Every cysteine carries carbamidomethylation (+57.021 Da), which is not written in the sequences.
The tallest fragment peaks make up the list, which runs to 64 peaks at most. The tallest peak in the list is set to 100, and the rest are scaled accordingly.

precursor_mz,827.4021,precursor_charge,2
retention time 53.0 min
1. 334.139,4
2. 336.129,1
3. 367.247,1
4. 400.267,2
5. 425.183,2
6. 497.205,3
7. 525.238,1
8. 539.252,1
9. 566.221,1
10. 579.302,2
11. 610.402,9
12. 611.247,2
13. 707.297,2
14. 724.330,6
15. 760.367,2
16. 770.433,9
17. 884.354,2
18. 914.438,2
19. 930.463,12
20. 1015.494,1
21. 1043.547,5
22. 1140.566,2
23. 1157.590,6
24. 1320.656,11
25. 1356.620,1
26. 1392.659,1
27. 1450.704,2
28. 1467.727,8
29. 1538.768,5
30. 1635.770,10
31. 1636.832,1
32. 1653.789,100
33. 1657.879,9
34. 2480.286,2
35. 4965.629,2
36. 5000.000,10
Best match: DAFYNLCCPLRPK
P(correct): 0.90
Other possibilities: DAFYNLCCPIRPK (prob. 0.10)
Modifications: only the fixed ones; Matched intensity: 81%; Bonds covered: 9 of 12; Observed mass: 1652.790 Da; Order not fixed by the main ion series: P9-L10, R11-K13
Marked peaks, taking the likeliest candidate: 400.267: y3 +RPK, 610.402: y5 +PL, 770.433: y6 +C, 930.463: y7 +C, 1043.547: y8 +L, 1157.590: y9 +N, 579.302: y9(2+), 1320.656: y10 +Y, 1467.727: y11 +F, 1538.768: y12 +A, 334.139: b3 +DAF, 497.205: b4 +Y, 611.247: b5 +N, 724.330: b6 +L, 884.354: b7 +C, 1140.566: y9-NH3, 1450.704: y11-NH3, 707.297: b6-NH3, 1653.789: parent, 367.247: internal-PLR, 425.183: internal-FYN

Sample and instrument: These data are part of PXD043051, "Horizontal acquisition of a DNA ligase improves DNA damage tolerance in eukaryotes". Source organism: Adineta vaga. Experimental condition: material: whole animal soluble protein extract. Protein digestion was performed with trypsin. Instrument: timsTOF Pro.